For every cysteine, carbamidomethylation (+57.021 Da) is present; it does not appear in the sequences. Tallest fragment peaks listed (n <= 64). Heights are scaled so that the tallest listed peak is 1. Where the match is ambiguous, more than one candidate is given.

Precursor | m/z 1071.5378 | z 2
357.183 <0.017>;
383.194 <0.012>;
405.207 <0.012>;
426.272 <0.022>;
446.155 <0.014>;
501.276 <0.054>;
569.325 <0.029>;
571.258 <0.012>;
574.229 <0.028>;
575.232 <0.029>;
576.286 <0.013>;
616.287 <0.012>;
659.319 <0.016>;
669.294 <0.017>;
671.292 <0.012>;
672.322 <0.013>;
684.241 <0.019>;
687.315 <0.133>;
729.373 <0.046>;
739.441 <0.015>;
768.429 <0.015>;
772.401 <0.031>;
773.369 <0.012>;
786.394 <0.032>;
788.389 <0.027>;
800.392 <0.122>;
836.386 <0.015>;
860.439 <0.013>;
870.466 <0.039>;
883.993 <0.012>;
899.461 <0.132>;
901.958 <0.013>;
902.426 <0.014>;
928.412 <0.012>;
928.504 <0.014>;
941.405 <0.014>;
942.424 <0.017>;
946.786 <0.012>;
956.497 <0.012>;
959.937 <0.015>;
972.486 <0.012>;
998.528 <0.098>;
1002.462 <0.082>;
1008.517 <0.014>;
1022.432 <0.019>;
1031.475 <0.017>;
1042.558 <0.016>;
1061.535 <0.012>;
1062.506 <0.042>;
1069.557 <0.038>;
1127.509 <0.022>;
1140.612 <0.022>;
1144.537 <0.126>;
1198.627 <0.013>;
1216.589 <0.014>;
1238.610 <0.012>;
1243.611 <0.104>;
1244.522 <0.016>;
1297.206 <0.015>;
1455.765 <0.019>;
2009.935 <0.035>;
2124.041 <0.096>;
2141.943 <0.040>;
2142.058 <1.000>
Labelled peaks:
m/z 501.276: y4
m/z 729.373: y6
m/z 786.394: y7
m/z 1002.462: y9
m/z 1144.537: y11
m/z 1243.611: y12
m/z 1455.765: y14
m/z 574.229: b6
m/z 687.315: b7
m/z 800.392: b8
m/z 899.461: b9
m/z 998.528: b10
m/z 1069.557: b11
m/z 1140.612: b12
m/z 1127.509: y11-NH3
m/z 669.294: b7-H2O
m/z 659.319: a7
m/z 772.401: a8
m/z 2142.058: parent
Assignment: AQMDGAILVVAATDGPMPQTR (confidence 0.99)
Molecular formula: C90H152N26O30S2; Calculated mass: 2141.0609 Da; Error: +0.1 ppm; Matched intensity: 71%; Backbone bonds with an ion: 10 of 20; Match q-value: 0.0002; From protein: Elongation factor Tu (tufA, P0A6N3); Position in protein: 97-117; Observed mass: 2141.061 Da

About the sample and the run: Species in the dataset: Saccharomyces cerevisiae and Escherichia coli str. K-12 substr. W3110. Sample conditions: extract: newly synthesised protein eluate (amino acid-blocked streptavidin beads). Protease: trypsin. Acquired on Bruker Daltonics timsTOF series.